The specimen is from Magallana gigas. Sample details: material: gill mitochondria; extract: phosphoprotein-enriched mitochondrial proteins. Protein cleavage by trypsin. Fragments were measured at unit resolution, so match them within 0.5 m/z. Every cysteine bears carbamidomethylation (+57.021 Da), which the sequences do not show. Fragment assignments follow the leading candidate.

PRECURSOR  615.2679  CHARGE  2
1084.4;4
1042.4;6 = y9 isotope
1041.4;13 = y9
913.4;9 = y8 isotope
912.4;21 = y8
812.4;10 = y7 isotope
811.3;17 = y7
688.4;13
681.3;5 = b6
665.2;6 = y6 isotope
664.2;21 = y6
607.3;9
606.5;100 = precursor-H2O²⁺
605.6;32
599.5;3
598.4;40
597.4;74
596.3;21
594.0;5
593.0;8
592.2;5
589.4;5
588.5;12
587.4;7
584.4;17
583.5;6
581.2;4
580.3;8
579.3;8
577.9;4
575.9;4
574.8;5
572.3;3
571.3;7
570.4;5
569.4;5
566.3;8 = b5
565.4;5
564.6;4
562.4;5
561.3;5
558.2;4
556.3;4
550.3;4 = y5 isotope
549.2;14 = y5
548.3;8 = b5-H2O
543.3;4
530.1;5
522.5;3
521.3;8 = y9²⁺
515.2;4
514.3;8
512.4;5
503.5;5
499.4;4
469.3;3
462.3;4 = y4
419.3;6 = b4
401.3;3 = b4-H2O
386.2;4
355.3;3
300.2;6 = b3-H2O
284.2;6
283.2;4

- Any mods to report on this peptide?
  Negative.

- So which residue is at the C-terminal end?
  K, that is, lysine.

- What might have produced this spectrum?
  TSETFDSNSNK
Assignment confidence: high, 99%

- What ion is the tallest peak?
  m/z 606.5 represents precursor-H2O²⁺, namely the whole peptide after loss of water.

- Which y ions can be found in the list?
  y4, y5, y6, y7, y8 and y9.

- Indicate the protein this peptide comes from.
  BTB domain-containing protein (A0A8W8L053), residues 401 to 411 (shared; other genes: 1).